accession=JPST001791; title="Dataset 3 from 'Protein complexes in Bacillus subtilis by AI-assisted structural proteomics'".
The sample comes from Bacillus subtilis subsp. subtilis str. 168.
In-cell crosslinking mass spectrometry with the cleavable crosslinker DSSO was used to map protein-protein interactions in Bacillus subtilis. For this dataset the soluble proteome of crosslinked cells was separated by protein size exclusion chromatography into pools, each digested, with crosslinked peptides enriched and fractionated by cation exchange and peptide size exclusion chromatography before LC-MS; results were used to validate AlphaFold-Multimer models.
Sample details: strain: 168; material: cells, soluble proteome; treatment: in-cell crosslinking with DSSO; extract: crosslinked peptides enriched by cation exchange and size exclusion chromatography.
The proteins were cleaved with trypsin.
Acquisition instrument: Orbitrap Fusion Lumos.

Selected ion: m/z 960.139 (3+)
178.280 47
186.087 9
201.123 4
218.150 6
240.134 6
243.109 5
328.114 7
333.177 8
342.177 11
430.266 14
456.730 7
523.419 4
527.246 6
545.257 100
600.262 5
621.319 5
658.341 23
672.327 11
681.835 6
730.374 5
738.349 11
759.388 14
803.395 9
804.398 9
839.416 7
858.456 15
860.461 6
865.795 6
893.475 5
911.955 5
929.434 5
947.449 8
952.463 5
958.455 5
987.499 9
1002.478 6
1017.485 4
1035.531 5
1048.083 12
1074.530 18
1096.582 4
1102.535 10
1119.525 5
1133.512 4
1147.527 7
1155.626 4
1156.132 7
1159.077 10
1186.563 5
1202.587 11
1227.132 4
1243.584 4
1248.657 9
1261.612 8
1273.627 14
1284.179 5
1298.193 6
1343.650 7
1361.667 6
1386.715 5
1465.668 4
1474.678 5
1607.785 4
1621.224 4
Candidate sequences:
1. NAGVEEFTVAELTMLAQSEVTLPDDAK [very strong]
Matched intensity: 52%
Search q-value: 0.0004
Species: Bacillus subtilis
Neutral mass: 2877.395 Da
Residues whose order the peaks leave open: N1-A2, F7-V9, A10-E11, L12-T13, P23-D24, A26-K27
Annotated peaks: 186.087 b2, 201.123 y2-NH3, 218.150 y2, 243.109 b3, 328.114 PDD internal, 333.177 y3, 342.177 b4, 527.246 y5-H2O, 545.257 y5, 600.262 b6, 658.341 y6, 759.388 y7, 858.456 y8, 929.434 b9-H2O, 947.449 b9, 987.499 y9, 1074.530 y10, 1119.525 a11, 1147.527 b11, 1202.587 y11, 1243.584 b12-NH3, 1273.627 y12, 1343.650 b13-H2O, 1361.667 b13, 1386.715 y13, 1474.678 b14-H2O